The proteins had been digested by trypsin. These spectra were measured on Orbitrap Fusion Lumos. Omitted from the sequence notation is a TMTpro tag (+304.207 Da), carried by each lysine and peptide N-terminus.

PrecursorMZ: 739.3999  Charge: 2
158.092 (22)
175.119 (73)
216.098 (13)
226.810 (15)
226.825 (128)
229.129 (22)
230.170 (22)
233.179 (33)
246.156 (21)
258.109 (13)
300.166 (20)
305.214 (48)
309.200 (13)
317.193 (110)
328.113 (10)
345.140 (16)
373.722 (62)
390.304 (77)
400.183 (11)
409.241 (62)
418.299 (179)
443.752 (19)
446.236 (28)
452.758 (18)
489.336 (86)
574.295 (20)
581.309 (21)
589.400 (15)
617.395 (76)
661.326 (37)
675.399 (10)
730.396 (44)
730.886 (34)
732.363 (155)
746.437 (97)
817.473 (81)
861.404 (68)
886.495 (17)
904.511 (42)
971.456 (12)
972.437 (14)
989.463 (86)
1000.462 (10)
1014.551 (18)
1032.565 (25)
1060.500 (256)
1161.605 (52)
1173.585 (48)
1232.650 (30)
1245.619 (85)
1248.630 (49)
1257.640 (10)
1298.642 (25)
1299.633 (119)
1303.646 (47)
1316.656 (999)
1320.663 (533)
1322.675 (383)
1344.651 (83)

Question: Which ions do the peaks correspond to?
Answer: 158.092 (y1-NH3) | 175.119 (y1) | 229.129 (y2-NH3) | 246.156 (y2) | 300.166 (y3-NH3) | 305.214 (tag ion) | 317.193 (y3) | 345.140 (internal SQE) | 390.304 (a1) | 400.183 (internal AQEA) | 418.299 (b1) | 446.236 (y4) | 489.336 (b2) | 574.295 (y5) | 589.400 (a3) | 617.395 (b3) | 661.326 (y6) | 730.396 (precursor-H2O++) | 730.886 (precursor-NH3++) | 732.363 (y7) | 746.437 (b4) | 817.473 (b5) | 861.404 (y8) | 886.495 (b6-H2O) | 904.511 (b6) | 971.456 (y9-H2O) | 972.437 (y9-NH3) | 989.463 (y9) | 1014.551 (b7-H2O) | 1032.565 (b7) | 1060.500 (y10) | 1161.605 (b8) | 1232.650 (b9)

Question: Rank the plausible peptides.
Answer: LAQEASQEAAR, 99%

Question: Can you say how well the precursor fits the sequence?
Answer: Since the calculated m/z is 739.4001, the error works out to -0.3 ppm.

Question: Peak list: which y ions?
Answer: y1, y2, y3, y4, y5, y6, y7, y8, y9 and y10.